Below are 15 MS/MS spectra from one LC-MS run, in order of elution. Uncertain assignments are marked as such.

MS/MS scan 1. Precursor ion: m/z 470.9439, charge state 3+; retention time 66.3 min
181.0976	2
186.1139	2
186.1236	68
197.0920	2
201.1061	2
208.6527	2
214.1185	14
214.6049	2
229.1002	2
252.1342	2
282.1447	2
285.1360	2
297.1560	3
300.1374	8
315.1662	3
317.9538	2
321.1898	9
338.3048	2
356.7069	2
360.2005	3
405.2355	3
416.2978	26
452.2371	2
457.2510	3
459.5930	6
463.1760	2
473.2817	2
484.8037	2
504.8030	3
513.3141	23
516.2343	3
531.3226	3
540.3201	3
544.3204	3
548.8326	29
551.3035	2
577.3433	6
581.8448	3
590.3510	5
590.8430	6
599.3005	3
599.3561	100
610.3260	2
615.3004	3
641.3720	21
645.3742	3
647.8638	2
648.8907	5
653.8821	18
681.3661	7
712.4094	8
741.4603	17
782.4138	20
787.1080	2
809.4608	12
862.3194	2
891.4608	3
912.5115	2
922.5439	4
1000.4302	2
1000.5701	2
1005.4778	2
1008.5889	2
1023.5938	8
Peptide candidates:
1. NVTAGARPIDLKR - 99%
Matched intensity: 61%
Cleavages seen: 8 of 12
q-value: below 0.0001
What each peak is:
416.2978: y3
208.6527: y3²⁺
531.3226: y4
741.4603: y6
484.8037: y8²⁺
513.3141: y9²⁺
548.8326: y10²⁺
599.3561: y11²⁺
648.8907: y12²⁺
214.1185: b2
315.1662: b3
1008.5889: y9-NH3
504.8030: y9-NH3²⁺
540.3201: y10-NH3²⁺
590.3510: y11-H2O²⁺
590.8430: y11-NH3²⁺
197.0920: b2-NH3
297.1560: b3-H2O
186.1236: a2
Likely also present: MPAPALGQR [z=2] - b2 229.1002, b3 300.1374, y3 360.2005, y4 473.2817, y5 544.3204, y6 641.3720, y7 712.4094, y8 809.4608

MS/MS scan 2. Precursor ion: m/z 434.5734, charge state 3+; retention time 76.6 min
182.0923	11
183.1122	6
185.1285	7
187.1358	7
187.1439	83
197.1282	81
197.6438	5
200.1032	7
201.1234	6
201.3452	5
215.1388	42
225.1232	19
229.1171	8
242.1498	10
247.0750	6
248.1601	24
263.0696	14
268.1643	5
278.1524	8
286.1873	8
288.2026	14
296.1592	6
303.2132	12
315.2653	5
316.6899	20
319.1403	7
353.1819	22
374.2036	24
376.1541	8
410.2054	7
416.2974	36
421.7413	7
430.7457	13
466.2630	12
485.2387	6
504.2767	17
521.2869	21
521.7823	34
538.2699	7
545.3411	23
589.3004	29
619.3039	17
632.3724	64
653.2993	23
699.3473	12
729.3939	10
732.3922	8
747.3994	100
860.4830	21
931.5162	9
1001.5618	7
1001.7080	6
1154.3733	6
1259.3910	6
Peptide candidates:
1. ELQALDSEIRK - 99%
Matched intensity: 55%
Cleavages seen: 7 of 10
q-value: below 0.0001
What each peak is:
303.2132: y2
416.2974: y3
545.3411: y4
632.3724: y5
316.6899: y5²⁺
747.3994: y6
374.2036: y6²⁺
860.4830: y7
430.7457: y7²⁺
931.5162: y8
466.2630: y8²⁺
286.1873: y2-NH3
729.3939: y6-H2O
421.7413: y7-H2O²⁺
521.2869: y9-H2O²⁺
521.7823: y9-NH3²⁺
225.1232: b2-H2O
353.1819: b3-H2O
215.1388: a2
185.1285: AL internal
200.1032: QA internal
201.1234: LD-CO internal
229.1171: LD internal
242.1498: LQ internal

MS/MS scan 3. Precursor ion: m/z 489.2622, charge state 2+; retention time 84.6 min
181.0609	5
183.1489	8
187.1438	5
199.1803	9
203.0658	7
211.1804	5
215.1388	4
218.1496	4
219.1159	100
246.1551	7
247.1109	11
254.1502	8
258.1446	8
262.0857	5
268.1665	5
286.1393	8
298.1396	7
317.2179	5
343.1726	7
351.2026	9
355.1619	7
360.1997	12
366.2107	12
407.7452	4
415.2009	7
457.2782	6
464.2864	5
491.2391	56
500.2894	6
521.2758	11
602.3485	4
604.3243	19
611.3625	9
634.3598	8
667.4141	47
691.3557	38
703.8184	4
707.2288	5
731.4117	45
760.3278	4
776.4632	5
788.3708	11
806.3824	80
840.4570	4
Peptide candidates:
1. M(ox)VPLGM(ox)LGK - 99%
Matched intensity: 40%
Cleavages seen: 4 of 8
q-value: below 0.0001
What each peak is:
317.2179: y3
521.2758: y5
634.3598: y6
731.4117: y7
366.2107: y7²⁺
247.1109: b2
457.2782: y5-CH4SO
667.4141: y7-CH4SO
219.1159: a2
268.1665: PLG internal
415.2009: PLGM(ox) internal
Likely also present: GIDSIMNAR [z=2] - y2 246.1551, b3 286.1393, y3 360.1997, y4 491.2391, y5 604.3243, y6 691.3557, y7 806.3824

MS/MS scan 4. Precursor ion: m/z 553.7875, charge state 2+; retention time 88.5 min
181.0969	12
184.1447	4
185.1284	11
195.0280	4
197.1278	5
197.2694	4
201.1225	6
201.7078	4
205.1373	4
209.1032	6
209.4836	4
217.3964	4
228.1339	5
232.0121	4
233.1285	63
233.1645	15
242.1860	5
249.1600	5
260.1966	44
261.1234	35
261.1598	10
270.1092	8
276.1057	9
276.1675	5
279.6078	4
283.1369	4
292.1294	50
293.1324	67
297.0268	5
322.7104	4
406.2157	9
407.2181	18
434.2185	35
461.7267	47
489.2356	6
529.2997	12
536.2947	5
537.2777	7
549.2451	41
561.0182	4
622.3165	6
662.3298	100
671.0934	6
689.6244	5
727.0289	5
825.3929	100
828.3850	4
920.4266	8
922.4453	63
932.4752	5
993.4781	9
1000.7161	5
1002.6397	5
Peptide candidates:
1. IAPYIDQMR - 99%
Matched intensity: 56%
Cleavages seen: 6 of 8
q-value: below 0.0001
What each peak is:
434.2185: y3
549.2451: y4
662.3298: y5
825.3929: y6
922.4453: y7
461.7267: y7²⁺
993.4781: y8
185.1284: b2
233.1285: PY-CO internal
261.1234: PY internal
489.2356: PYID internal

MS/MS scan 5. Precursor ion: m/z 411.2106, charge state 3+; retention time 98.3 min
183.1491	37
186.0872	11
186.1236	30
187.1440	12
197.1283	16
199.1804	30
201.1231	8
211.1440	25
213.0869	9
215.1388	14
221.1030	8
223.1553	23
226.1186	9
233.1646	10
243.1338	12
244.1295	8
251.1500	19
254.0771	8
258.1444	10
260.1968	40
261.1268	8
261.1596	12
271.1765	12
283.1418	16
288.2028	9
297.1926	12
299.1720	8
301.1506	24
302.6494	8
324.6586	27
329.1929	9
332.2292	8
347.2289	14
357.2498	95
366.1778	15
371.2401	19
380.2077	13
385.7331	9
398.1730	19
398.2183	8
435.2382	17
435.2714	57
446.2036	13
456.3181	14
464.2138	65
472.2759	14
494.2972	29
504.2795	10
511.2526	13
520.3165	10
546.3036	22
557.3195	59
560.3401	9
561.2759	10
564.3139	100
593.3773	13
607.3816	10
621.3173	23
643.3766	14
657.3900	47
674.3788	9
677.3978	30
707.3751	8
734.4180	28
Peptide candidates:
1. M(ox)GGEAIHM(ox)LLK - 90%
Matched intensity: 10%
Cleavages seen: 5 of 10
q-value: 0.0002
What each peak is:
260.1968: y2
187.1440: y3²⁺
520.3165: y4
329.1929: y5²⁺
385.7331: y6²⁺
456.3181: y4-CH4SO
593.3773: y5-CH4SO
297.1926: y5-CH4SO²⁺
511.2526: b6-CH4SO
Likely also present: SGLEFIR [z=2] - b3 258.1444, y2 288.2028, y3 435.2714, y4 564.3139, y5 677.3978, y6 734.4180

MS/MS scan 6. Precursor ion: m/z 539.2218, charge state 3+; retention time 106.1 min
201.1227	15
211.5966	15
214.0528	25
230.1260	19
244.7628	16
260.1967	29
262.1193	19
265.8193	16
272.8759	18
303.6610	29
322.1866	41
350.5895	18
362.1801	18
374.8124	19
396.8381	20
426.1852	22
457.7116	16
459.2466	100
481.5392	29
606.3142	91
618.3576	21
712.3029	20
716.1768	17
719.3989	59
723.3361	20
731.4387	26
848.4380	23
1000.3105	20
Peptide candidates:
1. M(ox)M(ox)NDDEELFHFR - 90%
Matched intensity: 46%
Cleavages seen: 5 of 11
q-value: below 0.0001
What each peak is:
322.1866: y2
459.2466: y3
230.1260: y3²⁺
606.3142: y4
303.6610: y4²⁺
719.3989: y5
848.4380: y6

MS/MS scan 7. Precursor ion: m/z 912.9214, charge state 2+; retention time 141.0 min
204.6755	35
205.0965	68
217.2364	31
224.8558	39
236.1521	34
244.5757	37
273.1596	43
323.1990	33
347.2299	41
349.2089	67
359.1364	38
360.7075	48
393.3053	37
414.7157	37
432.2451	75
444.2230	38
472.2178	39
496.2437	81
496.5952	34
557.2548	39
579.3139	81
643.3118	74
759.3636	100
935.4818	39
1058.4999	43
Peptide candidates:
1. GFIGNYDGATWFM(ox)TTK - 90%
Matched intensity: 43%
Cleavages seen: 5 of 15
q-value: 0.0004
What each peak is:
349.2089: y3
496.2437: y4
643.3118: y5
1058.4999: y9
205.0965: b2
432.2451: y4-CH4SO
579.3139: y5-CH4SO
472.2178: b5-NH3

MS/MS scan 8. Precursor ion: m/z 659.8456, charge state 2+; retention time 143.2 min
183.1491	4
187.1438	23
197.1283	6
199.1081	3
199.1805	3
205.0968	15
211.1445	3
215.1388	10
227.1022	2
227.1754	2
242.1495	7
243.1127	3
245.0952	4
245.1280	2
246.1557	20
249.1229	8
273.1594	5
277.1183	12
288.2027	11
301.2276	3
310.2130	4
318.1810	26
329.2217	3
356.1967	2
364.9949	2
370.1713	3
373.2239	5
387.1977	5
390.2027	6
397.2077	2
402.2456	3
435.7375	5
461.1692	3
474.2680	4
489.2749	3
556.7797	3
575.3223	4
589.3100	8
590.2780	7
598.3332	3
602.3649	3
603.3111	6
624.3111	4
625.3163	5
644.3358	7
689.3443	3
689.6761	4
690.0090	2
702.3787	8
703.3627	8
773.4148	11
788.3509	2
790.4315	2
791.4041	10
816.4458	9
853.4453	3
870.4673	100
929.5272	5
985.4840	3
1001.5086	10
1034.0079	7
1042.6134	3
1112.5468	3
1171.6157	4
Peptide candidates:
1. FGLMPAVELDAR - 99%
Matched intensity: 47%
Cleavages seen: 9 of 11
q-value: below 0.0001
What each peak is:
246.1557: y2
474.2680: y4
603.3111: y5
702.3787: y6
773.4148: y7
870.4673: y8
435.7375: y8²⁺
1001.5086: y9
1171.6157: y11
205.0968: b2
318.1810: b3
853.4453: y8-NH3
397.2077: PAVE internal
625.3163: PAVELD internal
Likely also present: VTHLFVPM(ox)ASGAM(ox)ISGIGR [z=3] - y4 402.2456, y5 489.2749, b5 598.3332, y6 602.3649

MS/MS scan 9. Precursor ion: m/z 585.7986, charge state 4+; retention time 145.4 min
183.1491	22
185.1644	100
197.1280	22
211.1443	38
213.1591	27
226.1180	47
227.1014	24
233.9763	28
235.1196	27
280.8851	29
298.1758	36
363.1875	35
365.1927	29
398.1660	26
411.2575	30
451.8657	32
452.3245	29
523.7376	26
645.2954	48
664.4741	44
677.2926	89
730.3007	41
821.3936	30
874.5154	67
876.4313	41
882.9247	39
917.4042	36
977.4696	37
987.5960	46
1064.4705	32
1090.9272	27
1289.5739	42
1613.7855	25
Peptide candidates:
1. IVNIHPSLLPQFGGHGM(ox)YGMR - 80%
2. IVNIHPSLLPQFGGHGMYGM(ox)R - 10%
Same sequence; the site is what is uncertain.
What each peak is, taking the likeliest candidate:
730.3007: y6
677.2926: y12²⁺
451.8657: y12³⁺
213.1591: b2
874.5154: b8
987.5960: b9
917.4042: y9-CH4SO
1064.4705: y10-CH4SO
645.2954: y12-CH4SO²⁺
185.1644: a2
298.1758: PSL internal
365.1927: NIH internal
411.2575: PSLL internal

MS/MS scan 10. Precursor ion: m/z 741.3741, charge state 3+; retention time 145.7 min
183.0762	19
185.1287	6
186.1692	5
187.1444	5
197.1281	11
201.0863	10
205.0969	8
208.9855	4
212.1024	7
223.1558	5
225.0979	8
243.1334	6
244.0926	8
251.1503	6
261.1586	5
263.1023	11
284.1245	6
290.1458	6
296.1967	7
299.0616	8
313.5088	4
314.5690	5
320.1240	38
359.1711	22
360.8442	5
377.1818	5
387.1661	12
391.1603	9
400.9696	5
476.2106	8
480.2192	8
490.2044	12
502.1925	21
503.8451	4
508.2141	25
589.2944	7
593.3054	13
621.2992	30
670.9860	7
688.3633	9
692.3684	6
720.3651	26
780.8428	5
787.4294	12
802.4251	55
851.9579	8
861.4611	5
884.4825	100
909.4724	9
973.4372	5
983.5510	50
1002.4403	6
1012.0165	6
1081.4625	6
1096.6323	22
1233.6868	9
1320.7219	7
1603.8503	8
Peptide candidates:
1. EAGFDVPGESHIVPVVLGEDR - 99%
Matched intensity: 72%
Cleavages seen: 14 of 20
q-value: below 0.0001
What each peak is:
290.1458: y2
476.2106: y4
589.2944: y5
688.3633: y6
787.4294: y7
884.4825: y8
983.5510: y9
1096.6323: y10
1233.6868: y11
1320.7219: y12
1603.8503: y15
802.4251: y15²⁺
851.9579: y16²⁺
909.4724: y17²⁺
201.0863: b2
183.0762: b2-H2O
387.1661: b4-H2O
502.1925: b5-H2O
197.1281: VP internal
205.0969: GF internal
223.1558: HI-CO internal
225.0979: SH internal
251.1503: HI internal
263.1023: FD internal
284.1245: PGE internal
296.1967: VPV internal
320.1240: GFD internal
391.1603: AGFD internal
508.2141: PGESH internal
621.2992: PGESHI internal

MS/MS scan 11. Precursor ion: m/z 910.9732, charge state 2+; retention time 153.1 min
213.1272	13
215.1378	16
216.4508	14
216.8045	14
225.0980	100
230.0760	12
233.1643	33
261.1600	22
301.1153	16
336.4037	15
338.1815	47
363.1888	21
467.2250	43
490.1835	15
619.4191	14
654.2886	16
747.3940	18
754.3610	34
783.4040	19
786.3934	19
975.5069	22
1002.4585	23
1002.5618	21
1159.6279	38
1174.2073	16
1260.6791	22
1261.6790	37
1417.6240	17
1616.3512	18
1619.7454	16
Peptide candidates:
1. LFNDATALLDRIDSEK - 90%
Matched intensity: 26%
Cleavages seen: 6 of 15
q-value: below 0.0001
What each peak is:
363.1888: y3
747.3940: y6
975.5069: y8
1159.6279: y10
1260.6791: y11
261.1600: b2
233.1643: a2
301.1153: NDA internal

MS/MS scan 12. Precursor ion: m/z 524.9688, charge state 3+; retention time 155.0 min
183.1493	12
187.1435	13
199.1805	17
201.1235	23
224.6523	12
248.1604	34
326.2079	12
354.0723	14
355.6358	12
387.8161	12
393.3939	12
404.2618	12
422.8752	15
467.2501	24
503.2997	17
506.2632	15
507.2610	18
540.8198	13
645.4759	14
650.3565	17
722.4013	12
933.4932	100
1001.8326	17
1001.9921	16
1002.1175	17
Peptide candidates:
1. INSLLVPWFAERK - 90%
Matched intensity: 33%
Cleavages seen: 3 of 12
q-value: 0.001
What each peak is:
503.2997: y4
650.3565: y5
933.4932: y7
467.2501: y7²⁺

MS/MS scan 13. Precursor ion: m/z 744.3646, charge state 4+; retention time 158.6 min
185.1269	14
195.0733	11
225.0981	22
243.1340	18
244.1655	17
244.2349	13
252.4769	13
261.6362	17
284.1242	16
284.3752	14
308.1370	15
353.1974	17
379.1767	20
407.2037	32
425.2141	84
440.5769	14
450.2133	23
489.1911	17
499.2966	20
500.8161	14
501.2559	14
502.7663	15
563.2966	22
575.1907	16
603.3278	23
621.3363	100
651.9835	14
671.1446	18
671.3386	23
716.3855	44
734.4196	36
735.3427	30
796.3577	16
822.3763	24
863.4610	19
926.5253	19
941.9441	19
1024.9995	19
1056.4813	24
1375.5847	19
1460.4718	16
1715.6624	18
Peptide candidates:
1. HSTVPVIETGAGIVHTYFDQSGDLAM(ox)GR - 99%
Matched intensity: 62%
Cleavages seen: 14 of 27
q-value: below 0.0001
What each peak is:
379.1767: y3
450.2133: y4
563.2966: y5
735.3427: y7
822.3763: y8
1375.5847: y12
941.9441: y17²⁺
651.9835: y18³⁺
1056.4813: y20²⁺
225.0981: b2
425.2141: b4
261.6362: b5²⁺
621.3363: b6
734.4196: b7
863.4610: b8
499.2966: y5-CH4SO
308.1370: b3-H2O
407.2037: b4-H2O
603.3278: b6-H2O
185.1269: LA internal
243.1340: IE internal

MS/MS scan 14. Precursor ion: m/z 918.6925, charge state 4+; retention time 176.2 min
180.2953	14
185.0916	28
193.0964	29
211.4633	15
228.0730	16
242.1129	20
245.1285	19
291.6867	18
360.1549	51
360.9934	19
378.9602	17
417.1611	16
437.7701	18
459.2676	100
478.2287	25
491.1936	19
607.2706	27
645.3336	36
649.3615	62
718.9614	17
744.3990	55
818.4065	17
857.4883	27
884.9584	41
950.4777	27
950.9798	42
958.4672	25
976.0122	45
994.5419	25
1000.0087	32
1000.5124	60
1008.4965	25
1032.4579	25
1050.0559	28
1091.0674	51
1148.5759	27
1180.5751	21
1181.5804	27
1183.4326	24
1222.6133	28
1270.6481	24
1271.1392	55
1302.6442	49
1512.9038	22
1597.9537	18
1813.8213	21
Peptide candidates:
1. GYKEEGTTTTPFDM(ox)VVMNELDRFHLVADVANR - 85%
Matched intensity: 53%
Cleavages seen: 13 of 31
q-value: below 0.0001
What each peak is:
459.2676: y4
645.3336: y6
744.3990: y7
857.4883: y8
994.5419: y9
649.3615: y11²⁺
884.9584: y15²⁺
950.4777: y16²⁺
1000.0087: y17²⁺
1180.5751: y20²⁺
1302.6442: y22²⁺
478.2287: b4
607.2706: b5
1148.5759: y20-CH4SO²⁺
193.0964: a2
360.1549: PFD internal
417.1611: EEGT internal
950.9798: y16²⁺ 13C
1000.5124: y17²⁺ 13C

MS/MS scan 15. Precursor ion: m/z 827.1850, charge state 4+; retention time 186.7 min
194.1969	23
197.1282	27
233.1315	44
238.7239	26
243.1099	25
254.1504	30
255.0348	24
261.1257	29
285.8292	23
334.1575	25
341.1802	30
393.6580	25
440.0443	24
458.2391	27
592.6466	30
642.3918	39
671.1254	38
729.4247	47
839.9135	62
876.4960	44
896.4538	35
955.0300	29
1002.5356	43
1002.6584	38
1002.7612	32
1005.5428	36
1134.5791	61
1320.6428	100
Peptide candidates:
1. M(ox)LENEEIKTIILALGTSIGEEEFSPEKLR - 90%
Matched intensity: 52%
Cleavages seen: 9 of 28
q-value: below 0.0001
What each peak is:
642.3918: y5
729.4247: y6
876.4960: y7
1005.5428: y8
1134.5791: y9
1320.6428: y11
839.9135: y15²⁺
896.4538: y16²⁺
261.1257: b2
197.1282: b2-CH4SO
233.1315: a2

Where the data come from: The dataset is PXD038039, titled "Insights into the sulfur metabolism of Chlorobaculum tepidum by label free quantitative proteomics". The sample is from Chlorobaculum tepidum TLS. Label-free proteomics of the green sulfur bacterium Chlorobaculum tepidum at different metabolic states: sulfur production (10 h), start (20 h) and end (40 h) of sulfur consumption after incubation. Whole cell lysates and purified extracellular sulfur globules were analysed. The sample: material: whole cell lysate; time: 40 hours post incubation. Protease for the digest: trypsin. Fragmentation technique: HCD.